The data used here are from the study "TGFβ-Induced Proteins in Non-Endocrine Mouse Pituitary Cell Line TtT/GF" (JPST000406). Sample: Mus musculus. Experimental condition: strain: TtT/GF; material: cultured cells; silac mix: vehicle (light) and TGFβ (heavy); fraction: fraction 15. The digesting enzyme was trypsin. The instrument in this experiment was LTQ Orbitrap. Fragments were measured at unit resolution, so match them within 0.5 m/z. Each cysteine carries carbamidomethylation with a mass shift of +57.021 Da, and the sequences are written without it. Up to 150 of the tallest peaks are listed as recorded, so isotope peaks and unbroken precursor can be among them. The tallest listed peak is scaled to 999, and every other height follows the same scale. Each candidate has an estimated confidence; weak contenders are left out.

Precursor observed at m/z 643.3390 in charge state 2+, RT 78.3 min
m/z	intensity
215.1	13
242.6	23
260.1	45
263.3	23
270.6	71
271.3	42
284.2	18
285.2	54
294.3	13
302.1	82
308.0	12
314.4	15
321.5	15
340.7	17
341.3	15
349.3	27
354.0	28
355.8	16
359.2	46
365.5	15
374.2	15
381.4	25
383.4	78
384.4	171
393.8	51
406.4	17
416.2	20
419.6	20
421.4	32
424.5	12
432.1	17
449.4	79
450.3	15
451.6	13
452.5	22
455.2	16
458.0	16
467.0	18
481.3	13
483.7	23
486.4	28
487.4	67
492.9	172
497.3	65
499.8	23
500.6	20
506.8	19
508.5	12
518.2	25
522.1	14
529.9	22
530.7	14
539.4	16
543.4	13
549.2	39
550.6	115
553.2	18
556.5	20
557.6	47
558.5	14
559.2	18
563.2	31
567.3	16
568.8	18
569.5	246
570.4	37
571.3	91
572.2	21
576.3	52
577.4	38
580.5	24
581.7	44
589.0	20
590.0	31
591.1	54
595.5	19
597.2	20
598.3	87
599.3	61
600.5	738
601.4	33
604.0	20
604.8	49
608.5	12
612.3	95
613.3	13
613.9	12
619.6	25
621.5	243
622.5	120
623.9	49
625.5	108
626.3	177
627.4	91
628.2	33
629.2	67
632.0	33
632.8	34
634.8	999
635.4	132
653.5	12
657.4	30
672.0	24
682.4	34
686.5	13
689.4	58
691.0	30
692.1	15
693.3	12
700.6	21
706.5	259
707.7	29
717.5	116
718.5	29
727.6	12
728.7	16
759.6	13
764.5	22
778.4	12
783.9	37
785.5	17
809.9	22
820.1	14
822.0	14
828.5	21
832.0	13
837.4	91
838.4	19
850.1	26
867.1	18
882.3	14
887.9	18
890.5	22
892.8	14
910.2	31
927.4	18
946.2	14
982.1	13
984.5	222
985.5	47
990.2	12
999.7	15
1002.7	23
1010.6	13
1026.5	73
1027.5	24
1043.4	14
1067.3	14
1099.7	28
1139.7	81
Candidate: WDFMHPIVLK
Chance of being right: 99%
Formula: C63H92N14O13S
Theoretical neutral mass: 1284.6689 Da
Protein: Cullin-5 (Cul5, Q9D5V5)
Protein positions: 19-28
Species: Mus musculus
Measured neutral mass: 1284.663 Da
Order not fixed by the main ion series: P6-I7
Ion assignments: 634.8: p-H2O++ | 706.5: y6 | 569.5: y5 | 984.5: y8 | 492.9: y8++ | 717.5: b5 | 550.6: y9++ | 837.4: y7 | 302.1: b2 | 1139.7: b9 | 449.4: b3 | 1026.5: b8 | 985.5: y8 M+1 | 359.2: y3 | 260.1: y2 | 570.4: y5 M+1 | 718.5: b5 M+1 | 707.7: y6 M+1 | 1099.7: y9 | 1027.5: b8 M+1 | 838.4: y7 M+1 | 450.3: b3 M+1